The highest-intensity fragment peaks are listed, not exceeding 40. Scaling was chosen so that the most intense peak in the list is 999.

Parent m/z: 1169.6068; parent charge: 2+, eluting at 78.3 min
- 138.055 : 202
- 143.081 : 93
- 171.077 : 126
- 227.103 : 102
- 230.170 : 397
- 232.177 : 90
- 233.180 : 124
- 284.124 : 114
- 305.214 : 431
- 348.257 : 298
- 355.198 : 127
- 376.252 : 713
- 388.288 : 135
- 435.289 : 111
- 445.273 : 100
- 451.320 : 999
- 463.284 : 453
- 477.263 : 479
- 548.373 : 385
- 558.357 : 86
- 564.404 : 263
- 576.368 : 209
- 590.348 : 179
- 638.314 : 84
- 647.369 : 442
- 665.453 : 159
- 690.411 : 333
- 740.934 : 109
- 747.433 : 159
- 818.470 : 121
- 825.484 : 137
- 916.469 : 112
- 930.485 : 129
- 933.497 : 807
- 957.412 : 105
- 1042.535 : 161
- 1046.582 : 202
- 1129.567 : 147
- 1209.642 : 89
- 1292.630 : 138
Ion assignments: 451.320 y1+ +K(+304.21); 564.404 y2+ +L; 665.453 y3+ +T; 825.484 y4+ +C(+57.02); 1042.535 y6+ +GC(+57.02); 1129.567 y7+ +S; 1292.630 y8+ +Y; 376.252 b1+ +(+304.21)-A; 463.284 b2+ +S; 576.368 b3+ +L; 690.411 b4+ +N; 747.433 b5+ +G; 818.470 b6+ +A; 933.497 b7+ +D; 1046.582 b8+ +I; 1209.642 b9+ +Y; 445.273 b2-H2O+; 558.357 b3-H2O+; 916.469 b7-NH3+; 348.257 a1+; 435.289 a2+; 548.373 a3+; 305.214 whole tag
Best hit: (+304.21)-ASLNGADIYSGC(+57.02)C(+57.02)TLK(+304.21)
Conf.: very high
Formula: C87[13C]14H166N22[15N]4O32S2
Theoretical neutral mass: 2337.1954 Da
Error: +1.6 ppm
Matched intensity: 69%
Backbone bonds with an ion: 14 of 15
Species: Mus musculus
Order not shown by the fragments: G11-C12

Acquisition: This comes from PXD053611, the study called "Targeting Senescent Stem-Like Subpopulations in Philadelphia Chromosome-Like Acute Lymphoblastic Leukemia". Derived from Mus musculus. The proteins underwent trypsin digestion. How were the spectra acquired? On Q Exactive HF, using HCD.